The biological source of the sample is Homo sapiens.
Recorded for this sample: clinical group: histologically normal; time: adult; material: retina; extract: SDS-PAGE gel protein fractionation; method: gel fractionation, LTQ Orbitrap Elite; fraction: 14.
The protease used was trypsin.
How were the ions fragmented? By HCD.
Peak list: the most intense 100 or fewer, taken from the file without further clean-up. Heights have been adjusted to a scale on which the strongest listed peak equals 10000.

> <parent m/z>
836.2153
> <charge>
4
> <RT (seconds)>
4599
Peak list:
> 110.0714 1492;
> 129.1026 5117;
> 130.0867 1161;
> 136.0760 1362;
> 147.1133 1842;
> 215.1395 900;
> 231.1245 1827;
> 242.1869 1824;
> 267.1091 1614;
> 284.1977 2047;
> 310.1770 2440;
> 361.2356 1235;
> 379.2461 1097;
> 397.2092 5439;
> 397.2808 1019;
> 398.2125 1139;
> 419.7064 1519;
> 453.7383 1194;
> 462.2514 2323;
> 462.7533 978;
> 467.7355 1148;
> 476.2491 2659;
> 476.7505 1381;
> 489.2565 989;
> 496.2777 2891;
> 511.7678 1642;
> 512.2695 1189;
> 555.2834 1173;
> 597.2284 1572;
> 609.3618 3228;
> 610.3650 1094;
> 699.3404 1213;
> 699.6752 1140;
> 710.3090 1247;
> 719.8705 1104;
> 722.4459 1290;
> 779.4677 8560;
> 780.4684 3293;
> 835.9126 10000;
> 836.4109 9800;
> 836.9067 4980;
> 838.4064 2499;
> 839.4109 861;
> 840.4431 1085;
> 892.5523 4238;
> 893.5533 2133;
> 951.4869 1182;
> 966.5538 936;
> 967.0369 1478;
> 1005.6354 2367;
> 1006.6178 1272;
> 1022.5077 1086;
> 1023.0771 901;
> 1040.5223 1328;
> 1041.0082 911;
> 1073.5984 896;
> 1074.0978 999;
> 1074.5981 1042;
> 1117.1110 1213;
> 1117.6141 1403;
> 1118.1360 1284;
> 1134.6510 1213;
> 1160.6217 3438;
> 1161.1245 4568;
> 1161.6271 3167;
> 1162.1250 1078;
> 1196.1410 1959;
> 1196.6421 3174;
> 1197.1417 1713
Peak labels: H immonium (110.07) | y1-H2O+ (129.10) | y1-NH3+ (130.09) | Y immonium (136.08) | y1+ (147.11) | internal TI (215.14) | b2+ (242.19) | internal HE (267.11) | internal LLG (284.20) | y2+ (310.18) | b3-H2O+ (361.24) | b3+ (379.25) | y3+ (397.21) | internal LLGI (397.28) | y3+ M+1 (398.21) | b7++ (419.71) | b8-NH3++ (467.74) | b8++ (476.25) | b8++ M+1 (476.75) | y4+ (496.28) | b9++ (511.77) | b9++ M+1 (512.27) | b10++ (555.28) | y5+ (609.36) | y5+ M+1 (610.37) | y6+ (722.45) | y7+ (779.47) | y7+ M+1 (780.47) | b7+ (838.41) | b7+ M+1 (839.41) | y8+ (892.55) | y8+ M+1 (893.55) | b8+ (951.49) | y17++ (966.55) | y9+ (1005.64) | b19++ (1040.52)
Ranked matches:
- LKHEDTNLASSTIIRPGMDKELLGILVSYK, probability 90%
Mods: none
Calculated monoisotopic mass: 3340.8065 Da
Error: +7.7 ppm
Share of listed intensity explained: 51%
Neutral mass: 3340.832 Da